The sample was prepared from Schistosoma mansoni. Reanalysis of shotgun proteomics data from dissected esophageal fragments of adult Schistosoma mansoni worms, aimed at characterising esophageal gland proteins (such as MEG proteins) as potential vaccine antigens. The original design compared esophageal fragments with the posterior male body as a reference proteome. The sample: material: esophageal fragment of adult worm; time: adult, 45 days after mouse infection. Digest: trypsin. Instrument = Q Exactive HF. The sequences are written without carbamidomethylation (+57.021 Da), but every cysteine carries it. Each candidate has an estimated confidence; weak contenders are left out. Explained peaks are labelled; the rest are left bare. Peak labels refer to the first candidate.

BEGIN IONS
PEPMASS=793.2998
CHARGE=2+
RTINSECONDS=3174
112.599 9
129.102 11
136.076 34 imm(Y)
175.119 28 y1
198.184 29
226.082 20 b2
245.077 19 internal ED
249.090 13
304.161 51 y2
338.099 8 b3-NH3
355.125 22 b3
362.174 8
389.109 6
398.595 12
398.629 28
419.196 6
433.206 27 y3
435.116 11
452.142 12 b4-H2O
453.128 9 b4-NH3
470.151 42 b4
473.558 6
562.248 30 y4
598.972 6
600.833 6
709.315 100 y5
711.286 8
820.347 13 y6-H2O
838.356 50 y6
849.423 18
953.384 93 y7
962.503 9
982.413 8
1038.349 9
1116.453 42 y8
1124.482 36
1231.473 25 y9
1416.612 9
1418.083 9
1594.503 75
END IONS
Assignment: [Gln->pyro-Glu]-QNEDYDEFEEER
Probability correct: 99%
PTMs: cyclisation to pyroglutamate on the N-terminus
Molecular formula: C66H88N16O30
Theoretical neutral mass: 1584.5852 Da
Precursor error: -0.1 ppm
Cleavages seen: 10 of 11
Protein's organism: Schistosoma mansoni
Order not shown by the fragments: Q1-N2